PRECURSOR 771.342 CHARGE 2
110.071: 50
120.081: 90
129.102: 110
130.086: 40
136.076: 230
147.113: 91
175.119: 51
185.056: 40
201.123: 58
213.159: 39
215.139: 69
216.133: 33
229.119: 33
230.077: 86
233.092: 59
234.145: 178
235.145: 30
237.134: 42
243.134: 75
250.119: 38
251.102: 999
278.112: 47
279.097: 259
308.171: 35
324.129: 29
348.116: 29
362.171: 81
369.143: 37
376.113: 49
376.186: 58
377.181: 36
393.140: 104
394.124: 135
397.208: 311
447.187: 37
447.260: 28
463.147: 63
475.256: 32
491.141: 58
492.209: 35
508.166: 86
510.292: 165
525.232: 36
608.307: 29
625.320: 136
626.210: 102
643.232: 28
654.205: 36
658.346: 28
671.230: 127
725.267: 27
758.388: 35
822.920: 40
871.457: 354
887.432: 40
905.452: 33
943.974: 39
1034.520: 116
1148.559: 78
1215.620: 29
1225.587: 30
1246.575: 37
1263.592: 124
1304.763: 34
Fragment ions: 147.113 (y1), 234.145 (y2), 397.208 (y3), 510.292 (y4), 625.320 (y5), 871.457 (y7), 1034.520 (y8), 1148.559 (y9), 1263.592 (y10), 279.097 (b2), 394.124 (b3), 508.166 (b4), 671.230 (b5), 129.102 (y1-18), 130.086 (y1-17), 216.133 (y2-18), 376.113 (b3-18), 491.141 (b4-17), 654.205 (b5-17), 251.102 (a2), 643.232 (a5), 201.123 (DI-28 internal), 229.119 (DI internal), 230.077 (DN internal), 250.119 (NY-28 internal), 278.112 (NY internal), 362.171 (VFD internal), 376.186 (FDI internal), 377.181 (NYV internal), 393.140 (YDN internal), 475.256 (VFDI internal), 492.209 (DNYV internal), 525.232 (YVFD internal), 120.081 (imm. F), 136.076 (imm. Y)
Likeliest peptide: DYDNYVFDIYSK
Probability correct: 0.99
PTMs: none; Formula: C72H96N14O24; Organism: Psylliodes chrysocephalus; Measured neutral mass: 1540.669 Da

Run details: Species of origin: Psylliodes chrysocephalus. The sample: material: whole body, adult females (pool of 4). Protease used: trypsin. Run on Q Exactive, fragmented with HCD.